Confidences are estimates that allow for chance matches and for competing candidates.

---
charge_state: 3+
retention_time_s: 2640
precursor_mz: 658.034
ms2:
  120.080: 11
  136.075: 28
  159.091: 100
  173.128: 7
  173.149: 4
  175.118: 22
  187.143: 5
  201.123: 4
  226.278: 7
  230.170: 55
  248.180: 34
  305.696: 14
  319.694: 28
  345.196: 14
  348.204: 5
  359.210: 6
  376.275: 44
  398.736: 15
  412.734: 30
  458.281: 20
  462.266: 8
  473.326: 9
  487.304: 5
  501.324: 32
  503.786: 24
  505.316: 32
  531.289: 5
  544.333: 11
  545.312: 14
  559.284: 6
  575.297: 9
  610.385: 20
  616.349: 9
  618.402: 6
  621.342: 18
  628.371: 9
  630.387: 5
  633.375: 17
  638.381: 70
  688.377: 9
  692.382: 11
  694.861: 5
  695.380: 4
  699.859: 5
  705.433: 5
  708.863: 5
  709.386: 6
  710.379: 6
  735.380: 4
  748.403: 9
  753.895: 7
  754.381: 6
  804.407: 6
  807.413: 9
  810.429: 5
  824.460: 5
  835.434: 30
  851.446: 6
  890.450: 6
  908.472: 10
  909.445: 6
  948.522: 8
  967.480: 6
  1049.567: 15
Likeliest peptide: [+229.1629]-TLGHWVTISDQEK[+229.1629]
Confidence: 99%
Mods: a TMT 6/10/11-plex tag on the N-terminus and a TMT 6/10/11-plex tag on K13 | Chemical formula: C83[13C]8H144N20[15N]2O26 | Monoisotopic mass: 1971.0831 Da | Protein: Synaptojanin-2 (SYNJ2, O15056) | Protein positions: 1471-1483 | Order taken from the database: T1-G3
Fragment assignments:
ion	m/z
imm W	159.091
b4	638.381
tag ion	230.170
y1	376.275
b3	501.324
y2	505.316
b5++	412.734
y5	835.434
b4++	319.694
b7-H2O++	503.786
a4	610.385
y3	633.375
y7	1049.567
y3-NH3	616.349
a3	473.326
y4	748.403
b6++	462.266
y6	948.522
int(VT-CO)	173.128
y2-H2O	487.304
b5	824.460
int(VT)	201.123

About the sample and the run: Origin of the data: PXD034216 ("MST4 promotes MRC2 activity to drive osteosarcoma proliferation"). The sample was sourced from Homo sapiens. Sample details: strain: SaOS-2; material: osteosarcoma cells; tmt mix: MST4 overexpression and empty vector control, three replicates each. The enzyme used for digestion was trypsin. Note that the data were acquired on Orbitrap Fusion with HCD fragmentation.